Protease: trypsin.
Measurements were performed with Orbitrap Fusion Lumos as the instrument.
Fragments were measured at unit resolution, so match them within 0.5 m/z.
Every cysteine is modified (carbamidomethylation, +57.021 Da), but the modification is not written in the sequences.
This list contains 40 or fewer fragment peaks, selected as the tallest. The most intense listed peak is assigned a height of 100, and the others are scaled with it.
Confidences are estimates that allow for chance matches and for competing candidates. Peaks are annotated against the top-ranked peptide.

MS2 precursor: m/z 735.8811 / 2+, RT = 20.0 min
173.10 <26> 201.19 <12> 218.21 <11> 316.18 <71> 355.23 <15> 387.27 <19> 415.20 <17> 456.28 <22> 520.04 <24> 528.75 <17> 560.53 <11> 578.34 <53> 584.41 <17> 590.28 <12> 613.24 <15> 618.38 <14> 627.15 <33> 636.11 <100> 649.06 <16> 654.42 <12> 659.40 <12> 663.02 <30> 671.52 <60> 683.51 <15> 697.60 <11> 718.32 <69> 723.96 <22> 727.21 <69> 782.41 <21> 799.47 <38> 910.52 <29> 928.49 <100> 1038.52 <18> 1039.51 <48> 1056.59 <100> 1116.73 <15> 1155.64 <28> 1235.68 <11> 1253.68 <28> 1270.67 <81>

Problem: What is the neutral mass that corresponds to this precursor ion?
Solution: 1469.748 Da, the result of (m/z minus 1.00728) times 2.

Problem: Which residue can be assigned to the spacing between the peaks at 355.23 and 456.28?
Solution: The peaks are 101.05 apart, matching threonine (T) with residue mass 101.05.

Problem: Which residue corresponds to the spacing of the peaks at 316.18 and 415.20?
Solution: Gap 99.02: valine (V), residue mass 99.07.

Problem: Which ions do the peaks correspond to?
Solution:
  218.21 y2
  355.23 y3
  456.28 y4
  584.41 y5
  671.52 y6
  799.47 y7
  928.49 y8
  1056.59 y9
  528.75 y9^2
  1155.64 y10
  578.34 y10^2
  1270.67 y11
  636.11 y11^2
  201.19 b2
  316.18 b3
  415.20 b4
  1116.73 b10
  1253.68 b11
  663.02 b12^2
  910.52 y8-H2O
  1038.52 y9-H2O
  1039.51 y9-NH3
  520.04 y9-H2O^2
  683.51 y12-H2O^2
  1235.68 b11-H2O
  173.10 a2
  387.27 a4
  654.42 y6-NH3 or b6-H2O
  782.41 b7-H2O or y7-NH3
  727.21 precursor-H2O^2

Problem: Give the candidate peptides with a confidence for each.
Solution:
1. SIDVQEQSKTHAK (prob. 0.99)